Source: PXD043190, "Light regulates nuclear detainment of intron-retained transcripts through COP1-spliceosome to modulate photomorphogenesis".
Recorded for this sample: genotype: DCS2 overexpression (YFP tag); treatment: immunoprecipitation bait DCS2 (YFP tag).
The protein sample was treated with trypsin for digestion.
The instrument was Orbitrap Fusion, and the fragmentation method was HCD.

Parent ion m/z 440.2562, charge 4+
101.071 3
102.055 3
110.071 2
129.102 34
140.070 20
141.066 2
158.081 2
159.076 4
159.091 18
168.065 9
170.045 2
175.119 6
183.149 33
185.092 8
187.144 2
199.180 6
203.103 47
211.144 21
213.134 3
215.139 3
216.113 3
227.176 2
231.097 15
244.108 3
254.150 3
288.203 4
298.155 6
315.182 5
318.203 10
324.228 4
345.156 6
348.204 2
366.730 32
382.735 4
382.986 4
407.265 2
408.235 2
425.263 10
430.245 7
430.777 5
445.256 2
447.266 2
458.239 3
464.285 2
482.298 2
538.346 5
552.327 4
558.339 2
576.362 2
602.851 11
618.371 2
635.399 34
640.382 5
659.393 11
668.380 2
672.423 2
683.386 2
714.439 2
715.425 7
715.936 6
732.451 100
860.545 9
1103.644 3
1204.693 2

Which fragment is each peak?
y1 +R = 175.119; y2 +I = 288.203; y3 +H = 425.263; y3²⁺ = 213.134; y4 +L = 538.346; y5 +P = 635.399; y5²⁺ = 318.203; y6 +P = 732.451; y6²⁺ = 366.730; y7 +K = 860.545; y7²⁺ = 430.777; y9 +GW = 1103.644; y9²⁺ = 552.327; y10 +T = 1204.693; y10²⁺ = 602.851; y11²⁺ +L = 659.393; y12²⁺ +L = 715.936; y13⁴⁺ +P = 382.735; b2 +TE = 231.097; y3-NH3 = 408.235; y5-NH3 = 618.371; y6-NH3 = 715.425; a2 = 203.103; internal-TG-H2O = 141.066; internal-TG = 159.076; internal-PL-CO = 183.149; internal-LT-CO = 187.144; internal-LL-CO = 199.180; internal-PL = 211.144; internal-LT = 215.139; internal-GW-CO = 216.113; internal-LL = 227.176; internal-GW = 244.108; internal-WK = 315.182; internal-PLL = 324.228; internal-TGW = 345.156; internal-PLH = 348.204; internal-PPLH = 445.256; internal-LTGW = 458.239; internal-PLLTG = 482.298; internal-PPLHI = 558.339; internal-PLLTGW = 668.380; imm E = 102.055; imm H = 110.071; imm W = 159.091; y13⁴⁺+i = 382.986

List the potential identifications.
TEPLLTGWKPPLHIR
Estimated confidence: near certain
Competing matches: none close